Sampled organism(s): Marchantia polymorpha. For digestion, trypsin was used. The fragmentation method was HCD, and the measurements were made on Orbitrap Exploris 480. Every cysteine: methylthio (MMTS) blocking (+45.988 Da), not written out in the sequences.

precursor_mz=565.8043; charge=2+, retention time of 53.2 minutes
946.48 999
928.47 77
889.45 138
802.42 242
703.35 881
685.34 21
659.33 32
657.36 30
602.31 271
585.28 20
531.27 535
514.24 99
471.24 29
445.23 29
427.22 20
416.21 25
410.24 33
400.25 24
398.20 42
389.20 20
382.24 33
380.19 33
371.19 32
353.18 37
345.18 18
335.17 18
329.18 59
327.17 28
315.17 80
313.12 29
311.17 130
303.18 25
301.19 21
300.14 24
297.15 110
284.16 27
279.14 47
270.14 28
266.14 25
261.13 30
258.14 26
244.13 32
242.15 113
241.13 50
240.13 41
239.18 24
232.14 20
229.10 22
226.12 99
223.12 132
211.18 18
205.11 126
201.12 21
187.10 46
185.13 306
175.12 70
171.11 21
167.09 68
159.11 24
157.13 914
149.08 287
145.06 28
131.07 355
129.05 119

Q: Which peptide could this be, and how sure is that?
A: {"AIGSVTAPMAGR": 0.99}

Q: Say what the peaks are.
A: 145.06 (int. GS), 157.13 (a2), 171.11 (int. IG), 175.12 (y1), 185.13 (b2), 201.12 (int. VT), 226.12 (int. GSV-H2O), 229.10 (int. PM), 232.14 (y2), 240.13 (int. IGS-H2O), 242.15 (b3), 244.13 (int. GSV), 258.14 (int. IGS), 270.14 (int. TAP), 300.14 (int. APM), 301.19 (a4), 303.18 (y3), 311.17 (b4-H2O), 329.18 (b4), 345.18 (int. GSVT), 410.24 (b5-H2O), 514.24 (y5-NH3), 531.27 (y5), 585.28 (y6-NH3), 602.31 (y6), 685.34 (y7-H2O), 703.35 (y7), 802.42 (y8), 889.45 (y9), 928.47 (y10-H2O), 946.48 (y10)

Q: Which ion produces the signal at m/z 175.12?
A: The peak at m/z 175.12 is y1: the last residue (R), charge 1+.

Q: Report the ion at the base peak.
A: At m/z 946.48: y10, corresponding to the last 10 residues (GSVTAPMAGR), charge 1+.